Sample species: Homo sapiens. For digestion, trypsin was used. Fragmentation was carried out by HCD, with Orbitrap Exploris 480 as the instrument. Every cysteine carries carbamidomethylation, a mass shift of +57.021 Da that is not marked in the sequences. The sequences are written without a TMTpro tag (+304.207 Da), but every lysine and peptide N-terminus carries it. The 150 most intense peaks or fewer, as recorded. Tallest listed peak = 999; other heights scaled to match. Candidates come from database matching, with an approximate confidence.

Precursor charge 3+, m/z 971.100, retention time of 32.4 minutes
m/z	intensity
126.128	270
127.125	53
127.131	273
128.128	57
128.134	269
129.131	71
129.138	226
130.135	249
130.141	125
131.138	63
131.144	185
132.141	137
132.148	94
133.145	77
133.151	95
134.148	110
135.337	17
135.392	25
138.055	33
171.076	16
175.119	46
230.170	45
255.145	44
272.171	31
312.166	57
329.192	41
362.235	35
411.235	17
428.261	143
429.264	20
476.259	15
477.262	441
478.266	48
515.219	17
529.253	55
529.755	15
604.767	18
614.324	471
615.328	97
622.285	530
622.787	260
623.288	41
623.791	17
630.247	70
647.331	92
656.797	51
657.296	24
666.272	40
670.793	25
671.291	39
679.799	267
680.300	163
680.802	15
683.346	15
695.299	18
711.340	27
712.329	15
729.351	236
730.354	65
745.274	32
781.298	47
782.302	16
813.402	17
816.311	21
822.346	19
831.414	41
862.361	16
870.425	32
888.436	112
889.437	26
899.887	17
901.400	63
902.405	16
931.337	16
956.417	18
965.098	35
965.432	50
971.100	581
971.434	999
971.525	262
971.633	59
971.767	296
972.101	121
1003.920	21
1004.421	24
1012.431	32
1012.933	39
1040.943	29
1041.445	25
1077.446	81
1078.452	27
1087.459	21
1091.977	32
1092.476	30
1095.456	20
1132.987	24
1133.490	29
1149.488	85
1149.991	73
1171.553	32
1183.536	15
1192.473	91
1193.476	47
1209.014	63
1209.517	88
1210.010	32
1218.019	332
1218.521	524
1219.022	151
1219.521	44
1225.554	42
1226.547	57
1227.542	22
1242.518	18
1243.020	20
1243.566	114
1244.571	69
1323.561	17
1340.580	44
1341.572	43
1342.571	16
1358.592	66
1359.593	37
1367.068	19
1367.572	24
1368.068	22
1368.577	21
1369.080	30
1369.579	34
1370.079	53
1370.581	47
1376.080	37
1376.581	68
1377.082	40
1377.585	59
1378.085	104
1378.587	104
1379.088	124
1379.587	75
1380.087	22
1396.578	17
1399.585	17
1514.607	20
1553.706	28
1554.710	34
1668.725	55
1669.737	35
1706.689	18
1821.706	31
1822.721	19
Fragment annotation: 175.12 y1, 272.17 y2, 329.19 y3, 428.26 y4, 614.32 y6, 729.35 y7, 901.40 y9, 529.25 y10^2, 1243.57 y12, 622.29 y12^2, 1358.59 y13, 679.80 y13^2, 822.35 y16^2, 1012.43 y20^2, 1040.94 y21^2, 1132.99 y23^2, 1218.02 y25^2, 362.24 b1, 477.26 b2, 647.33 b4, 831.41 b6, 888.44 b7, 1171.55 b10, 1553.71 b14, 1668.73 b15, 1091.98 b20^2, 1149.49 b21^2, 1242.52 b23^2, 255.15 y2-NH3, 312.17 y3-NH3, 411.24 y4-NH3, 711.34 y7-H2O, 712.33 y7-NH3, 1225.55 y12-H2O, 1226.55 y12-NH3, 1340.58 y13-H2O, 670.79 y13-H2O^2, 671.29 y13-NH3^2, 862.36 y17-NH3^2, 1003.92 y20-NH3^2, 1209.01 y25-H2O^2, 813.40 b6-H2O, 870.43 b7-H2O, 965.10 prec-H2O^3, 971.10 prec^3, 171.08 P[+15.9949]G internal, 126.13 reporter, 127.13 reporter, 127.13 reporter, 128.13 reporter, 128.13 reporter, 129.13 reporter, 129.14 reporter, 130.14 reporter, 130.14 reporter, 131.14 reporter, 131.14 reporter, 132.14 reporter, 132.15 reporter, 133.15 reporter, 133.15 reporter, 134.15 reporter, 429.26 y4+i, 478.27 b2+i, 529.76 y10^2+i, 615.33 y6+i, 622.79 y12^2+i, 623.29 y12^2+2i, 623.79 y12^2+3i, 680.30 y13^2+i, 680.80 y13^2+2i, 730.35 y7+i, 889.44 b7+i, 902.41 y9+i, 965.43 prec-H2O^3+i, 971.43 prec^3+i, 971.77 prec^3+2i, 972.10 prec^3+3i, 1004.42 y20-NH3^2+i, 1012.93 y20^2+i, 1041.45 y21^2+i, 1092.48 b20^2+i, 1133.49 y23^2+i, 1149.99 b21^2+i, 1209.52 y25-H2O^2+i, 1210.01 y25-H2O^2+2i, 1218.52 y25^2+i, 1219.02 y25^2+2i, 1219.52 y25^2+3i, 1227.54 y12-NH3+i, 1243.02 b23^2+i, 1244.57 y12+i, 1341.57 y13-H2O+i, 1342.57 y13-H2O+2i, 1359.59 y13+i, 1554.71 b14+i, 1669.74 b15+i
Candidate: GDP[+15.9949]GPSGP[+15.9949]P[+15.9949]GPP[+15.9949]GDDGERGDDGEVGPR 75%
Precursor neutral mass: 2910.278 Da